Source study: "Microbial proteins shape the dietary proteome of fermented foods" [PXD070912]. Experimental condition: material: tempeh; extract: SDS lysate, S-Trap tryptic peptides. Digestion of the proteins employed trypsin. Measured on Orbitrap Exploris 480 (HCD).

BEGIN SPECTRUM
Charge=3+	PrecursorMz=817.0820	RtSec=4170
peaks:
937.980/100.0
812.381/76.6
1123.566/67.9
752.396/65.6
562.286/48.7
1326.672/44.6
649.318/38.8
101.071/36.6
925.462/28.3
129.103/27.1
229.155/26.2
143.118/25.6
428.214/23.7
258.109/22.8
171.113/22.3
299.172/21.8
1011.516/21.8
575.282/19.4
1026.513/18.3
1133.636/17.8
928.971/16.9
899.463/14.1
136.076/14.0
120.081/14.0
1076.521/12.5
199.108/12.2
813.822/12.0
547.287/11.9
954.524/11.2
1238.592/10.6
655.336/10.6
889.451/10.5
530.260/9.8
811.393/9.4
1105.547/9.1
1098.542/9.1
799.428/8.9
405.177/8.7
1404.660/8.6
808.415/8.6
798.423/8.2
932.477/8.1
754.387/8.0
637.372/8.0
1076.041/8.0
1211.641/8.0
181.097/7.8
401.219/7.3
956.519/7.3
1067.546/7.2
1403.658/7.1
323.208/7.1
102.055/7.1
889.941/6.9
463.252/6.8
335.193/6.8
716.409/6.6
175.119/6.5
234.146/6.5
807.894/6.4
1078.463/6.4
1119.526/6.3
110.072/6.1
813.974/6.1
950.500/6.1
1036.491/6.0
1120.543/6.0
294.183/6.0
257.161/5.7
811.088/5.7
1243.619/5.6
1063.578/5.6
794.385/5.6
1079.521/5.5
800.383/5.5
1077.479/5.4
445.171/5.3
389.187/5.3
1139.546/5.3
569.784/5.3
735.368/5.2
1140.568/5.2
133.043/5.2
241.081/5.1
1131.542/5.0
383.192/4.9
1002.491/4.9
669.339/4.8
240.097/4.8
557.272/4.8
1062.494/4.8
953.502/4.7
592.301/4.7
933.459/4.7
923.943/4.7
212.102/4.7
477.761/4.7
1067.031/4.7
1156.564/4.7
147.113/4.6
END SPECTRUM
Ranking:
1) GLQEFPPKSNLDPTIYGEQTSK | 0.99
PTMs: none; Share of listed intensity explained: 64%; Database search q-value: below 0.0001; Residues the ladder does not order: G1-L2, P7-L11
Explained peaks: 101.071 (imm. Q), 102.055 (imm. E), 120.081 (imm. F), 129.103 (y1-H2O+), 136.076 (imm. Y), 143.118 (a2+), 147.113 (y1+), 171.113 (b2+), 181.097 (PT-H2O internal), 199.108 (PT internal), 234.146 (y2+), 240.097 (QE-H2O internal), 258.109 (QE internal), 299.172 (b3+), 323.208 (PPK internal), 335.193 (y3+), 405.177 (QEF internal), 428.214 (b4+), 463.252 (y4+), 547.287 (a5+), 557.272 (b5-H2O+), 562.286 (y10++), 575.282 (b5+), 592.301 (y5+), 637.372 (PPKSNL internal), 649.318 (y6+), 812.381 (y7+), 889.451 (y16++), 925.462 (y8+), 928.971 (y17-H2O++), 937.980 (y17++), 1011.516 (y18++), 1026.513 (y9+), 1067.031 (y19-H2O++), 1076.041 (y19++), 1105.547 (y10-H2O+), 1123.566 (y10+), 1131.542 (y20-NH3++), 1211.641 (b11+), 1238.592 (y11+), 1326.672 (b12+)